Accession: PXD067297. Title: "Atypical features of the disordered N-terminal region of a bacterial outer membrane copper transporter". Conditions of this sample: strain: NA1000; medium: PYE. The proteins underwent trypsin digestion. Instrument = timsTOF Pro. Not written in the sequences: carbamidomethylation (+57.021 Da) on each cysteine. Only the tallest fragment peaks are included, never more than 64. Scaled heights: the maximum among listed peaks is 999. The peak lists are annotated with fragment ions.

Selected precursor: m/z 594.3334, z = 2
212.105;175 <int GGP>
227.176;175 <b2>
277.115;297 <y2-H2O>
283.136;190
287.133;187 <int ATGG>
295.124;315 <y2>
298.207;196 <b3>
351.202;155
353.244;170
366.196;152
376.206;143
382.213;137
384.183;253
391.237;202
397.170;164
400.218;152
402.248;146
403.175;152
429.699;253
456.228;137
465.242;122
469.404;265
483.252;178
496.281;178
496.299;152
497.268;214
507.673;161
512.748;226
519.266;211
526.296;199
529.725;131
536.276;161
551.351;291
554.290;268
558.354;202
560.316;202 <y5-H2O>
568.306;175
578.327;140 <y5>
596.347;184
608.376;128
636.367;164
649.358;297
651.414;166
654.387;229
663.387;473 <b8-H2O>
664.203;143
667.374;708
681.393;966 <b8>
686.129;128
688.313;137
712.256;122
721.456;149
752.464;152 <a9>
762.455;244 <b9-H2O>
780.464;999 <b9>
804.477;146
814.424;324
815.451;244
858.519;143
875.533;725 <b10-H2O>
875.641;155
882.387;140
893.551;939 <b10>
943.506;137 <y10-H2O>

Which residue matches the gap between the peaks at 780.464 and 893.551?
gap=113.087; residue=leucine or isoleucine (L/I); residue mass=113.084

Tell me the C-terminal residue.
That is glutamate (E).

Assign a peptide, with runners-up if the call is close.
{"LLATGGPAVLFE": 0.98}